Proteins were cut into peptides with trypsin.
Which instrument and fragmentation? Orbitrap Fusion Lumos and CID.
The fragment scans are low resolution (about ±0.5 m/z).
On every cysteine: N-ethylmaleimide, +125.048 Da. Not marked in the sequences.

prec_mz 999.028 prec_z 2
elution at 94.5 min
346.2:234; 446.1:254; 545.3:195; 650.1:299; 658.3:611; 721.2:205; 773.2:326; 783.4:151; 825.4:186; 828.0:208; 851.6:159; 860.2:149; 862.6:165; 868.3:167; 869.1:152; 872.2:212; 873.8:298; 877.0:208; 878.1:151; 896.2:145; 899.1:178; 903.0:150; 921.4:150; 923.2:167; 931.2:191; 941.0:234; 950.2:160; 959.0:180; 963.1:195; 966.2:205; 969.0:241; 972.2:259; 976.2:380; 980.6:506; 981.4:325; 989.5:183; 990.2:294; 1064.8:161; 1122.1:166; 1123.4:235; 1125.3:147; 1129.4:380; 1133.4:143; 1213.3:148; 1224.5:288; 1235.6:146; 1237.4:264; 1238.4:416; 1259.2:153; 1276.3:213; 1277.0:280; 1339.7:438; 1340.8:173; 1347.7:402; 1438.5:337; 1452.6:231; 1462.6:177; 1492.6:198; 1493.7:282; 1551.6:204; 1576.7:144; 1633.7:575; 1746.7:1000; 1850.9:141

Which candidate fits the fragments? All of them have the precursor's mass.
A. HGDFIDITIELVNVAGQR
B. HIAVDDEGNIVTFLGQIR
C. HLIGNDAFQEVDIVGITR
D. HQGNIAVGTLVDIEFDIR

Final answer: C, HLIGNDAFQEVDIVGITR.

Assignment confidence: near certain
Peaks accounted for: b3-18 346.2; y4 446.1; y5 545.3; b6 650.1; y6 658.3; b7 721.2; y7 773.2; b8 868.3; y8 872.2; y16^2 873.8; prec-18^2 990.2; b10 1125.3; y10 1129.4; b11 1224.5; b12 1339.7; b12 isotope 1340.8; y12 1347.7; b13 1452.6; y13 1462.6; b14 1551.6; y14 1576.7; y15 1633.7; y16 1746.7